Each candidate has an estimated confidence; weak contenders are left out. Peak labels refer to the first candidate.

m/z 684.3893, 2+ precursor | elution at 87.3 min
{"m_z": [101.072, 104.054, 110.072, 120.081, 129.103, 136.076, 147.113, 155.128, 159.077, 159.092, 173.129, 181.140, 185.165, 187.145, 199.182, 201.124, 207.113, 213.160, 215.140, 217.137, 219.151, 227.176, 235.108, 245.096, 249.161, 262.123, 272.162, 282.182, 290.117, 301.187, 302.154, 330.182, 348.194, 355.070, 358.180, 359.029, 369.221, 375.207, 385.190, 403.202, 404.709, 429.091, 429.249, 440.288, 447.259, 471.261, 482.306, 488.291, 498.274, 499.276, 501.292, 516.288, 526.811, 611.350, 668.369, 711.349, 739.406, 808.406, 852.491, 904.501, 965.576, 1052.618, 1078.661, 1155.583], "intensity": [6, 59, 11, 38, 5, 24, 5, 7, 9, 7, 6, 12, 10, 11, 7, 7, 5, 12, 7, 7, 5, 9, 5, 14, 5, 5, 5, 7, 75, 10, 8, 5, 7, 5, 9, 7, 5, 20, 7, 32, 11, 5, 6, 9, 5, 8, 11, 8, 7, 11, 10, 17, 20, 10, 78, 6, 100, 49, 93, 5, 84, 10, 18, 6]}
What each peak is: 181.140 y(1), 369.221 y(3), 482.306 y(4), 611.350 y(5), 668.369 y(6), 739.406 y(7), 852.491 y(8), 965.576 y(9), 1078.661 y(10), 159.077 b(2), 290.117 b(3), 403.202 b(4), 516.288 b(5), 385.190 b(4)-H2O, 498.274 b(5)-H2O, 262.123 a(3), 375.207 a(4), 488.291 a(5), 187.145 IT-CO internal, 199.182 IL-CO internal, 215.140 IT internal, 227.176 IL internal, 302.154 GMI internal, 104.054 immonium M
Suggested sequence: TGMILLAGEITSR(+6)
Chance of being right: 0.99
Theoretical neutral mass: 1366.7586 Da; Share of listed intensity explained: 64%; Cleavages seen: 10 of 12; Organism: Homo sapiens

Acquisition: The sample was obtained from Homo sapiens. The sample: strain: SNU-16; material: cells; health: stomach cancer; fraction: fraction 6. The proteins underwent trypsin digestion. Peptides were fragmented with HCD and the spectra were recorded on Q Exactive.